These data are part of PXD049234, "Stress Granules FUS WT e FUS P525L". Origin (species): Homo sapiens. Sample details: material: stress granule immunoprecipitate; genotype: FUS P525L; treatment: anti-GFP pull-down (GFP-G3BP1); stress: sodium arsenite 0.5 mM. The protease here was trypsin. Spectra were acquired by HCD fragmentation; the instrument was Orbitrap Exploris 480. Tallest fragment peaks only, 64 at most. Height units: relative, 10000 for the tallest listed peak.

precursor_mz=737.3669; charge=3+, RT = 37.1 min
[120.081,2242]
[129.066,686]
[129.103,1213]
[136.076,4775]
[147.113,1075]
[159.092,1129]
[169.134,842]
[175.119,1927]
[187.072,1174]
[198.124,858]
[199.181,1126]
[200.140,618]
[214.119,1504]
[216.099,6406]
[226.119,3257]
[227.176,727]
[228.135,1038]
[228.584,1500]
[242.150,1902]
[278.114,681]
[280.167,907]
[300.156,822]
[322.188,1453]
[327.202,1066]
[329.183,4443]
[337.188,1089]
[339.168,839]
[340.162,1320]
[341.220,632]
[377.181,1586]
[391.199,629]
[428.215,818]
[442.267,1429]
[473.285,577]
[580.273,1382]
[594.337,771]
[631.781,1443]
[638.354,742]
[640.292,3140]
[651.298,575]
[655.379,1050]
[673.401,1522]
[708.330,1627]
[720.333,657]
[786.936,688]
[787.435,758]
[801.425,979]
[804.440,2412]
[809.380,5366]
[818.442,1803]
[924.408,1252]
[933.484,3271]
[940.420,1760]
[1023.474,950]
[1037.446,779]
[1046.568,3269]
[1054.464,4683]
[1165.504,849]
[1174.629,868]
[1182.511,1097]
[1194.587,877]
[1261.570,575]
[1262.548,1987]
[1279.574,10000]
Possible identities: {"TNLIVNYLPQNMTQEEFR": "confident"}
Mods: none | Formula: C97H152N26O31S | Monoisotopic mass: 2209.0838 Da | Protein's organism: Homo sapiens
Peak annotations:
- 1279.574: y10
- 216.099: b2
- 809.380: y6
- 136.076: imm. Y
- 1054.464: y8
- 329.183: b3
- 226.119: y3(2+)
- 640.292: y10(2+)
- 120.081: imm. F
- 1262.548: y10-17
- 175.119: y1
- 818.442: b7
- 940.420: y7
- 708.330: y5
- 377.181: VNY internal
- 214.119: VN internal
- 322.188: y2
- 631.781: y10-17(2+)
- 442.267: b4
- 580.273: y4
- 340.162: PQN internal
- 199.181: LI-28 internal
- 327.202: IVN internal
- 655.379: b6
- 228.135: NL internal
- 1165.504: y9-17
- 1037.446: y8-17
- 638.354: b6-17
- 227.176: LI internal
- 278.114: NY internal
- 341.220: NLI internal
- 391.199: NYL internal
- 200.140: NL-28 internal
- 1261.570: y10-18